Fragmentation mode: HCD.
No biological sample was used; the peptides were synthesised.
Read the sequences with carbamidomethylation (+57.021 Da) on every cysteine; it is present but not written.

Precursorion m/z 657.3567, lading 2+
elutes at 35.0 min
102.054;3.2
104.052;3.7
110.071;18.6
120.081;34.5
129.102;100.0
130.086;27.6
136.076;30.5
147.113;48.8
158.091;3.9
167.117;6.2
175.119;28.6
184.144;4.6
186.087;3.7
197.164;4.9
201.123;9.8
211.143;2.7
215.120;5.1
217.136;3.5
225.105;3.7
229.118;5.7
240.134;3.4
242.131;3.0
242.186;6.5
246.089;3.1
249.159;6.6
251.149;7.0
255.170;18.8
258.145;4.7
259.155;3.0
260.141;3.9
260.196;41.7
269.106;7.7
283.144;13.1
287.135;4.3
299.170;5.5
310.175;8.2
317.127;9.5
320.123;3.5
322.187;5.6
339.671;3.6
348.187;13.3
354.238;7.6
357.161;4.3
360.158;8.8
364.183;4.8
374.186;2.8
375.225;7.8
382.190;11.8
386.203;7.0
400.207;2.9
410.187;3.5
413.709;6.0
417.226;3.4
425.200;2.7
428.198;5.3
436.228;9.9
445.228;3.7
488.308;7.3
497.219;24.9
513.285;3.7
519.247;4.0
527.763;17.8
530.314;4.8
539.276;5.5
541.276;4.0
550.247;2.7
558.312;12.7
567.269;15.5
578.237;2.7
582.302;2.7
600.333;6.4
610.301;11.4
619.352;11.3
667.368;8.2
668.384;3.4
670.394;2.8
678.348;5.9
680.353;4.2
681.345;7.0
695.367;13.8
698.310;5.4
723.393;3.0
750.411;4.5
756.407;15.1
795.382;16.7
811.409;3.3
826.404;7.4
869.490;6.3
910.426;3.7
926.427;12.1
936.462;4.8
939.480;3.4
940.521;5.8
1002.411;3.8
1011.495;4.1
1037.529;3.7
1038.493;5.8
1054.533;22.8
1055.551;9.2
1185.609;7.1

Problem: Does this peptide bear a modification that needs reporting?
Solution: No, nothing to report.

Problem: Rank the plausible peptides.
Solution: KMNALHMLDIK
ID confidence: firm, 99%
Close rivals: nothing close

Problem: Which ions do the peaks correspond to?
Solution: 104.052: imm(M), 110.071: imm(H), 129.102: y(1)-H2O, 130.086: y(1)-NH3, 147.113: y(1), 242.131: b(2)-H2O, 242.186: y(2)-H2O, 260.141: b(2), 260.196: y(2), 299.170: int NAL, 310.175: y(5)^2+, 317.127: int MNA, 322.187: int ALH, 339.671: b(6)-NH3^2+, 348.187: b(6)^2+, 357.161: b(3)-NH3, 360.158: int MLD, 374.186: b(3), 375.225: y(3), 382.190: int LHM, 413.709: b(7)^2+, 417.226: a(4), 428.198: b(4)-NH3, 436.228: int NALH, 445.228: b(4), 488.308: y(4), 497.219: int HMLD, 519.247: b(9)-NH3^2+, 527.763: b(9)^2+, 530.314: a(5), 541.276: b(5)-NH3, 558.312: b(5), 619.352: y(5), 667.368: a(6), 678.348: b(6)-NH3, 695.367: b(6), 756.407: y(6), 826.404: b(7), 869.490: y(7), 939.480: b(8), 940.521: y(8), 1037.529: y(9)-NH3, 1054.533: b(9), 1185.609: y(10)

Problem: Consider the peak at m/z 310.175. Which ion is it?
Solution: The annotation at m/z 310.175 is y(5)^2+, which stands for the last 5 residues (MLDIK), charge 2+.

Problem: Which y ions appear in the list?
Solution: y1, y2, y3, y4, y5, y6, y7, y8 and y10.